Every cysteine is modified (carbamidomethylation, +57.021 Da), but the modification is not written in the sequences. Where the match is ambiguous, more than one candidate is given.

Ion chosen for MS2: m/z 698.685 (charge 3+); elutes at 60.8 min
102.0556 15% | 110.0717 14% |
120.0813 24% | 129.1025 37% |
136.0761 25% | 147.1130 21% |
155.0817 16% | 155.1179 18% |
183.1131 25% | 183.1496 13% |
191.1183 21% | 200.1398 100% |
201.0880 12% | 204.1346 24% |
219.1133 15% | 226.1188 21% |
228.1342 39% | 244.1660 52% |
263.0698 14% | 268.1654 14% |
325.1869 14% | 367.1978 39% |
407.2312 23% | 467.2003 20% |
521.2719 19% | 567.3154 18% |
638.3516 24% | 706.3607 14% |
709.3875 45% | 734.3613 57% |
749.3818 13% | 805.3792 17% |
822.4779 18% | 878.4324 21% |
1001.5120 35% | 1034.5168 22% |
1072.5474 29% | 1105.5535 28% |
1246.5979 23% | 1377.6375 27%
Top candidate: NITTIDM[+15.9949]ALAGVEEVNYPK
Conf.: 0.99
Alternative assignments: n/a
Mods: oxidation on M7
Chemical formula: C91H148N22O32S
Theoretical neutral mass: 2093.0351 Da
Intensity explained: 42%
Bond coverage: 10 of 18
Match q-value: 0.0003
From protein: Pyruvate ferredoxin/flavodoxin oxidoreductase (TPE_0803, S6A867)
Location: 601-619
Assignments:
102.0556 15% E immonium | 110.0717 14% unassigned |
120.0813 24% unassigned | 129.1025 37% y1-H2O+ |
136.0761 25% Y immonium | 147.1130 21% y1+ |
155.0817 16% unassigned | 155.1179 18% unassigned |
183.1131 25% unassigned | 183.1496 13% unassigned |
191.1183 21% unassigned | 200.1398 100% a2+ |
201.0880 12% unassigned | 204.1346 24% unassigned |
219.1133 15% unassigned | 226.1188 21% unassigned |
228.1342 39% b2+ | 244.1660 52% y2+ |
263.0698 14% unassigned | 268.1654 14% unassigned |
325.1869 14% unassigned | 367.1978 39% unassigned |
407.2312 23% y3+ | 467.2003 20% unassigned |
521.2719 19% y4+ | 567.3154 18% unassigned |
638.3516 24% unassigned | 706.3607 14% unassigned |
709.3875 45% unassigned | 734.3613 57% unassigned |
749.3818 13% y6+ | 805.3792 17% b7+ |
822.4779 18% unassigned | 878.4324 21% y7+ |
1001.5120 35% unassigned | 1034.5168 22% y9+ |
1072.5474 29% unassigned | 1105.5535 28% y10+ |
1246.5979 23% unassigned | 1377.6375 27% unassigned
Apparently also in the isolation window: ANSGHPGLPLGAAELAASLYGK [z=3] - y2+ 204.1346, y3+ 367.1978, b5+ 467.2003, y5+ 567.3154, y6+ 638.3516, y7+ 709.3875, b8+ 734.3613, y8+ 822.4779, b11+ 1001.5120

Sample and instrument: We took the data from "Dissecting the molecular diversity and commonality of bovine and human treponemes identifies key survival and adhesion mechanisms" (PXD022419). The sample: organism: Treponema pedis; material: cell pellet. Peptides were generated by digestion with trypsin. Spectrometer: Q Exactive.